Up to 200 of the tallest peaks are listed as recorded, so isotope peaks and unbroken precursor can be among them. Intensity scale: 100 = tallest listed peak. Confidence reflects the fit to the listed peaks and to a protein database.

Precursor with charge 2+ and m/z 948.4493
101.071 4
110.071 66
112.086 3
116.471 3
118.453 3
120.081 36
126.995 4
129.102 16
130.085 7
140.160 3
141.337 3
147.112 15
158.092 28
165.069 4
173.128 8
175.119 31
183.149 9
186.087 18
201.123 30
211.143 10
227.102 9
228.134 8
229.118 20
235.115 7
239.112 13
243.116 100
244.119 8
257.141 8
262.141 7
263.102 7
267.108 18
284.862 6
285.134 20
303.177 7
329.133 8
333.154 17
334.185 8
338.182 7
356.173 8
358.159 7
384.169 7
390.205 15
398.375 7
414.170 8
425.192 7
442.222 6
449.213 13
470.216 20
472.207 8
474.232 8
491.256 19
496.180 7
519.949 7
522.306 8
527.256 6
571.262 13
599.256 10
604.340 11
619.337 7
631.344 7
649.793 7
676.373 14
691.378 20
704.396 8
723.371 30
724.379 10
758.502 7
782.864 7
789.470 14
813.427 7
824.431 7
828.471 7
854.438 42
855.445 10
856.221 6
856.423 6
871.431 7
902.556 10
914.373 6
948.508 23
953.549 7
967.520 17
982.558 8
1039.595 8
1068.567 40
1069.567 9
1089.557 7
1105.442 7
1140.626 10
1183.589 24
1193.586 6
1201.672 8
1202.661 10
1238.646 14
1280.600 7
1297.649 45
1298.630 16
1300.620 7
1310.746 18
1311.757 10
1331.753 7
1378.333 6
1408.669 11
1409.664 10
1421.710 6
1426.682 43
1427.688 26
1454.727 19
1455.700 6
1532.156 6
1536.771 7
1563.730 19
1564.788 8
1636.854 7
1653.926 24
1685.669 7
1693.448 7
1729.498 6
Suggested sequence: NAFHENDTIYSLTSAGR
P(correct): 99%
Other candidates: nothing close
Chemical formula: C81H122N24O29; Monoisotopic mass: 1894.8810 Da; Matched intensity: 42%; Backbone bonds with an ion: 14 of 16; Measured neutral mass: 1894.884 Da
Peak identities: 110.071 immonium H | 112.086 immonium R-17 | 120.081 immonium F | 158.092 a(2) | 175.119 y(1) | 186.087 b(2) | 303.177 y(3) | 333.154 b(3) | 356.173 int. AFH | 390.205 y(4) | 442.222 a(4) | 470.216 b(4) | 474.232 y(5)-17 | 491.256 y(5) | 496.180 int. HEND | 571.262 a(5) | 599.256 b(5) | 604.340 y(6) | 691.378 y(7) | 854.438 y(8) | 855.445 y(8) M+1 | 967.520 y(9) | 1068.567 y(10) | 1069.567 y(10) M+1 | 1183.589 y(11) | 1280.600 y(12)-17 | 1297.649 y(12) | 1408.669 y(13)-18 | 1409.664 y(13)-18 M+1 | 1426.682 y(13) | 1427.688 y(13) M+1 | 1563.730 y(14)

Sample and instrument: Conditions of this sample: run type: standard. The fragments were produced by HCD. No biological sample was used; the peptides were synthesised.